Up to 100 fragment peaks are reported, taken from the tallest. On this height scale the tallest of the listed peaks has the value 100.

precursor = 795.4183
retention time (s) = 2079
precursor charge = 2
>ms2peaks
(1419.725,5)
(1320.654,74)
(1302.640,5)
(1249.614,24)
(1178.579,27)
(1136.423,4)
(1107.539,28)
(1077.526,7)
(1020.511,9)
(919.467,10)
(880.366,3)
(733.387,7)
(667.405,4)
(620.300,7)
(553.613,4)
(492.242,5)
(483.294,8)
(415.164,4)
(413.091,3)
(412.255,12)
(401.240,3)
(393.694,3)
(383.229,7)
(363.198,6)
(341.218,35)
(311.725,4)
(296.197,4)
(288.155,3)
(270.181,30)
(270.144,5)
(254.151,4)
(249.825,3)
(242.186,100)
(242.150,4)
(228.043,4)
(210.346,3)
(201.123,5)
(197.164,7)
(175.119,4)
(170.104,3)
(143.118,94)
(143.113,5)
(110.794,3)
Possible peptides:
#1 [Carbamidomethyl]-LVAAASTWLQETSR	80%
Measured neutral mass: 1588.822 Da
Ion assignments: 175.119 y1, 363.198 y3, 492.242 y4, 620.300 y5, 733.387 y6, 919.467 y7, 1020.511 y8, 1107.539 y9, 1178.579 y10, 1249.614 y11, 1320.654 y12, 1419.725 y13, 270.181 b2, 341.218 b3, 412.255 b4, 483.294 b5, 1302.640 y12-H2O, 143.118 a1, 242.186 a2, 242.150 internal LQ

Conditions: The enzyme used for digestion was trypsin. Instrument | Q Exactive.